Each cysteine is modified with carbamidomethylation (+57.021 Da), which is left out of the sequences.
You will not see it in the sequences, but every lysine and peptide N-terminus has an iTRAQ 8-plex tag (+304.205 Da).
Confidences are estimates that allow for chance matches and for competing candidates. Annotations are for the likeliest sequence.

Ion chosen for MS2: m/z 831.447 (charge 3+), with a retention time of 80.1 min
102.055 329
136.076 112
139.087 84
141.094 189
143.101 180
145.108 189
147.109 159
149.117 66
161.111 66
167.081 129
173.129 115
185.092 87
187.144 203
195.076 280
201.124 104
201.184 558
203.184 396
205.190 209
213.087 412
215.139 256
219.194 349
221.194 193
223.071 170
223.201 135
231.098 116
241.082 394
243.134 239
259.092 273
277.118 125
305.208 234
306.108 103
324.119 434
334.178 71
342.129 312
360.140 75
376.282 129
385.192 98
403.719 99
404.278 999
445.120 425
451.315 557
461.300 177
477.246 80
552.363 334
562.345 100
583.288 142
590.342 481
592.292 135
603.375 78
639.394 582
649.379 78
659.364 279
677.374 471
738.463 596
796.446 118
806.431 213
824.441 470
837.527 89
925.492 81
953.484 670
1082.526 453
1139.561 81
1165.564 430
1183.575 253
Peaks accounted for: 451.315 (y1+ +K); 552.363 (y2+ +T); 639.394 (y3+ +S); 738.463 (y4+ +V); 837.527 (y5+ +V); 404.278 (b1+ +V); 461.300 (b2+ +G); 590.342 (b3+ +E); 677.374 (b4+ +S); 824.441 (b5+ +F); 953.484 (b6+ +E); 1082.526 (b7+ +E); 1183.575 (b8+ +T); 659.364 (b4-H2O+); 806.431 (b5-H2O+); 1165.564 (b8-H2O+); 376.282 (a1+); 562.345 (a3+); 649.379 (a4+); 796.446 (a5+); 925.492 (a6+); 173.129 (internal TV-CO); 187.144 (internal TL-CO); 201.124 (internal TV); 213.087 (internal ET-H2O); 215.139 (internal TL); 231.098 (internal ET); 241.082 (internal EE-H2O); 243.134 (internal LE); 259.092 (internal EE); 277.118 (internal FE); 342.129 (internal EET-H2O); 360.140 (internal EET); 102.055 (E immonium); 305.208 (intact tag)
Candidates, best first:
- VGESFEETLEETVVSTK - firm
Mods: only the fixed ones
Calculated monoisotopic mass: 2491.3155 Da
Backbone bonds with an ion: 13 of 16
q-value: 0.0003
Observed mass: 2491.319 Da

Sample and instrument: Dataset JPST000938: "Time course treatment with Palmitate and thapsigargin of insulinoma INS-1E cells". The sample material stems from Rattus rattus. Sample conditions: material: INS-1E insulinoma cells; strain: INS-1E. Proteolysis: trypsin. Spectra from LTQ Orbitrap Velos, fragmentation method HCD.